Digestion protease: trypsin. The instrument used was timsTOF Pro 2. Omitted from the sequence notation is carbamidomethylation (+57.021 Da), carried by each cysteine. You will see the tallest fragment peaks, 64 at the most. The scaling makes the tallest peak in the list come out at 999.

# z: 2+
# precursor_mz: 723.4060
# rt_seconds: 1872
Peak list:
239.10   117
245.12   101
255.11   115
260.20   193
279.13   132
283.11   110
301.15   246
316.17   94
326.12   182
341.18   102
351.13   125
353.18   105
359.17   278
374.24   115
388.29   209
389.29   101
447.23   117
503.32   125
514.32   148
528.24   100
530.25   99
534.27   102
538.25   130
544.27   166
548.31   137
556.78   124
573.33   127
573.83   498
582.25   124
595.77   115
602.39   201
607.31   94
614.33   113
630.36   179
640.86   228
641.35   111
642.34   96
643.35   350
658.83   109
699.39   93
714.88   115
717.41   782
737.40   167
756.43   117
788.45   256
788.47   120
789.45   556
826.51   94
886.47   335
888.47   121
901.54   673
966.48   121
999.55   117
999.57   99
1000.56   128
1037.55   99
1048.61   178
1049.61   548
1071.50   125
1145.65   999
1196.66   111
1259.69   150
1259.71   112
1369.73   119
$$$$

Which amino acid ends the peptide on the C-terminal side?
Lysine, written K.

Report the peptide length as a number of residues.
13 residues.

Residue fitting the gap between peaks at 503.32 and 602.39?
The gap comes to 99.07. The residue that fits is valine (V), residue mass 99.07.

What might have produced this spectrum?
SVNPFLADVDKLK (99%)

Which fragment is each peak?
| m/z | ion |
|---|---|
| 260.20 | y2 |
| 388.29 | y3 |
| 503.32 | y4 |
| 602.39 | y5 |
| 717.41 | y6 |
| 788.45 | y7 |
| 901.54 | y8 |
| 1048.61 | y9 |
| 1145.65 | y10 |
| 573.33 | y10(2+) |
| 1259.69 | y11 |
| 630.36 | y11(2+) |
| 301.15 | b3 |
| 699.39 | y6-H2O |
| 528.24 | b5-NH3 |
| 641.35 | b12-H2O(2+) |
| 714.88 | prec-NH3(2+) |

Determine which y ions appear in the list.
y2, y3, y4, y5, y6, y7, y8, y9, y10 and y11.

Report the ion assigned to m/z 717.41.
Peak m/z 717.41 -> y6: the last 6 residues (DVDKLK), charge 1+.